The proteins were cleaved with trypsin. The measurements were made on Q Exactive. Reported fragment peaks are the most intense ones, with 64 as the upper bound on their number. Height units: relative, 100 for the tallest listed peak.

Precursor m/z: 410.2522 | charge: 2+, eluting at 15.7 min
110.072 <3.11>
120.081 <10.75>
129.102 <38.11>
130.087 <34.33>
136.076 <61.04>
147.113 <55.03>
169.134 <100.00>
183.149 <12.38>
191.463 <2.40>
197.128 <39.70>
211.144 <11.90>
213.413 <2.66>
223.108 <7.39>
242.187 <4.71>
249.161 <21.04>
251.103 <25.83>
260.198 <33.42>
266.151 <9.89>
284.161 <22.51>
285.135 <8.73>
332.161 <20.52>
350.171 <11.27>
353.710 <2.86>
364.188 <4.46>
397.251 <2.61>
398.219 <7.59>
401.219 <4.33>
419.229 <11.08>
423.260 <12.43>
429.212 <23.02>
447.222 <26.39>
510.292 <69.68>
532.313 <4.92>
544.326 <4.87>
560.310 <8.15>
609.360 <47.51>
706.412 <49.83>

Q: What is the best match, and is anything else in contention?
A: IPVSYIK (99%)

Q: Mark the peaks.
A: 169.13 -> int PV-CO, 510.29 -> y4, 136.08 -> imm(Y), 147.11 -> y1, 706.41 -> y6, 609.36 -> y5, 197.13 -> int PV, 129.10 -> y1-H2O, 130.09 -> y1-NH3, 260.20 -> y2, 447.22 -> int PVSY, 251.10 -> int SY, 284.16 -> int PVS, 332.16 -> int VSY-H2O, 423.26 -> y3, 183.15 -> a2, 211.14 -> b2, 350.17 -> int VSY, 266.15 -> int PVS-H2O, 560.31 -> b5, 223.11 -> int SY-CO, 532.31 -> a5, 242.19 -> y2-H2O, 364.19 -> int SYI, 353.71 -> y6(2+)

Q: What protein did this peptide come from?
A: Ribulose bisphosphate carboxylase large chain (rbcL, A0A0G2QXK2), residues 140 to 146.

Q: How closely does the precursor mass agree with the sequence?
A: Calculation gives m/z 410.2524, hence an error of -0.4 ppm.

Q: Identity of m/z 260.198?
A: At m/z 260.198 the ion is y2, which denotes the last 2 residues (IK), charge 1+.